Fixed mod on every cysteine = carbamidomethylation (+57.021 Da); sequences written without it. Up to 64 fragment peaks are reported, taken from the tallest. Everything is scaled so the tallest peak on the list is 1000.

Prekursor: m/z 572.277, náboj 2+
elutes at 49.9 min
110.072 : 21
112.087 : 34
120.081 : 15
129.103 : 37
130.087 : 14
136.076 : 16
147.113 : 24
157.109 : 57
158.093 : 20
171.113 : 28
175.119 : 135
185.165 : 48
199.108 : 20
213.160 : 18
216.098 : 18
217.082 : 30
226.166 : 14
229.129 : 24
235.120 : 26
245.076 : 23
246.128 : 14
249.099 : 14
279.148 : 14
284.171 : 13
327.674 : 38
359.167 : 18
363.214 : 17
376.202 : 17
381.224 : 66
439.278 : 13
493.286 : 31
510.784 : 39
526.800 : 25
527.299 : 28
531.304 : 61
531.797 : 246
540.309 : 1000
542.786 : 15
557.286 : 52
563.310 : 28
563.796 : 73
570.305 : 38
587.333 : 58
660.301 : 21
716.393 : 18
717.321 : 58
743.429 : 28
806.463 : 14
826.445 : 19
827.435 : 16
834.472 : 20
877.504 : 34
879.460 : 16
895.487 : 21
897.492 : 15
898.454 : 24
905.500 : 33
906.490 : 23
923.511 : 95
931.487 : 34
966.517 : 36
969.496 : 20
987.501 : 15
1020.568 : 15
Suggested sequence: DETNFGVPHK
Assignment confidence: 90%
Matched intensity: 8% | From protein: Small ribosomal subunit protein RACK1 (DPMN_025472, A0A9D4LPD0) | Residues whose order the peaks leave open: D1-E2, T3-V7
Peak labels:
y3 381.224
y1-H2O 129.103
a2 217.082
y1 147.113
b2 245.076
immonium H 110.072
y3-H2O 363.214
immonium F 120.081
y1-NH3 130.087
y2 284.171

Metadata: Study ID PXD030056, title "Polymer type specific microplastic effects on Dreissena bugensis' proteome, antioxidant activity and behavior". Material from Dreissena rostriformis bugensis was analysed. Proteolysis was carried out with trypsin. Instrument: Q Exactive HF-X.